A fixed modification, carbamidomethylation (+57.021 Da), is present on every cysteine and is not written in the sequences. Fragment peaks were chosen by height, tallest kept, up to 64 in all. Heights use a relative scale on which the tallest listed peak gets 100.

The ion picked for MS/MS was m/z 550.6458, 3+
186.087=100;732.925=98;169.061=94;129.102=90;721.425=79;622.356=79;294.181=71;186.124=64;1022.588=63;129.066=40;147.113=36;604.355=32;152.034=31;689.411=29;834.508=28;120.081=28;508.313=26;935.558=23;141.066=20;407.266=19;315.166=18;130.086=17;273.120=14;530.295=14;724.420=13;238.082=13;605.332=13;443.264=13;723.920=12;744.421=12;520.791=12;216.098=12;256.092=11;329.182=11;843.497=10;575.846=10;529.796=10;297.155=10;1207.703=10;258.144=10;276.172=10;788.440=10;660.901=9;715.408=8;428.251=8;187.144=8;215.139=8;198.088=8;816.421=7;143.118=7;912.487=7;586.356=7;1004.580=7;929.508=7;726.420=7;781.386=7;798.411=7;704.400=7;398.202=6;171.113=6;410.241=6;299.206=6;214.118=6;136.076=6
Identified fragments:
y1 +K: 147.11
y2 +F: 294.18
y3 +L: 407.27
y4 +T: 508.31
y5 +N: 622.36
y6 +V: 721.43
y7 +L: 834.51
y8 +T: 935.56
y9 +S: 1022.59
y10^2 +K: 575.85
y11 +G: 1207.70
y11^2: 604.36
y12^2 +L: 660.90
y13^2 +G: 689.41
y14^2 +S: 732.93
b2 +GQ: 186.09
b3 +S: 273.12
b9: 816.42
b10 +L: 929.51
y1-18: 129.10
y1-17: 130.09
y2-18: 276.17
y5-17: 605.33
y6-17: 704.40
y9-18: 1004.58
y14-18^2: 723.92
y15-17^2: 788.44
b2-17: 169.06
b3-17: 256.09
b9-18: 798.41
b10-17: 912.49
GL-28 internal: 143.12
GL internal: 171.11
GK internal: 186.12
TL-28 internal: 187.14
QS-18 internal: 198.09
VN internal: 214.12
TL internal: 215.14
QS internal: 216.10
SGL internal: 258.14
VNT-18 internal: 297.16
LGK internal: 299.21
VNT internal: 315.17
NTL internal: 329.18
TLVN internal: 428.25
immonium F: 120.08
y14-18^2 13C: 724.42
Match: GQSGLGKSTLVNTLFK (prob. 0.99)
Mods: none | Precursor mass error: +0.5 ppm | Residues whose order the peaks leave open: G1-Q2

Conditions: Conditions of this sample: run type: standard. Ions fragmented via HCD. No biological sample was used; the peptides were synthesised.